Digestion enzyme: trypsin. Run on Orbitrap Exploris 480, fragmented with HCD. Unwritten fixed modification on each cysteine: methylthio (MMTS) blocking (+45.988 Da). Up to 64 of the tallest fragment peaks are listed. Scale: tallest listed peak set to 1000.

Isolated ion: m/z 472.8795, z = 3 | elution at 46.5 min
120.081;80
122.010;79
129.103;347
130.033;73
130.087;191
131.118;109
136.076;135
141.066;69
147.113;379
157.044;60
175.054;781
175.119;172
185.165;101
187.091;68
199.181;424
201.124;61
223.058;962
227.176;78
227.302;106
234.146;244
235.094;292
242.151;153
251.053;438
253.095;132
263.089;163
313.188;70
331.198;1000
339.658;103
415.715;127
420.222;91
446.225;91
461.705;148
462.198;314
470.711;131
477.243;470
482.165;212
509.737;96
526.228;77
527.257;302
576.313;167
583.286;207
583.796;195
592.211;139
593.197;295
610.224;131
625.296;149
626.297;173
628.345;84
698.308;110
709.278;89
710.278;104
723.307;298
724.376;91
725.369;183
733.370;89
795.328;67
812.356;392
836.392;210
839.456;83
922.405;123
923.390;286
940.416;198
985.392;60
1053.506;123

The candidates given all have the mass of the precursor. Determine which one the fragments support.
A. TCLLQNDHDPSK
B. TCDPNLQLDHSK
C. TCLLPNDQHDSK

A fits best.

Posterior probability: 99%
Fragment annotation:
129.103 y1-18
130.087 y1-17
147.113 y1
199.181 internal-LL-28
223.058 a2
227.176 internal-LL
234.146 y2
235.094 internal-CL-28
242.151 internal-LQ
251.053 b2
253.095 internal-DH
263.089 internal-CL
313.188 y3-18
331.198 y3
446.225 y4
461.705 y8-18(2+)
462.198 y8-17(2+)
470.711 y8(2+)
482.165 internal-NDHD
527.257 y9(2+)
583.286 y5
583.796 y10(2+)
698.308 y6
795.328 y7-17
812.356 y7
922.405 y8-18
923.390 y8-17
940.416 y8
1053.506 y9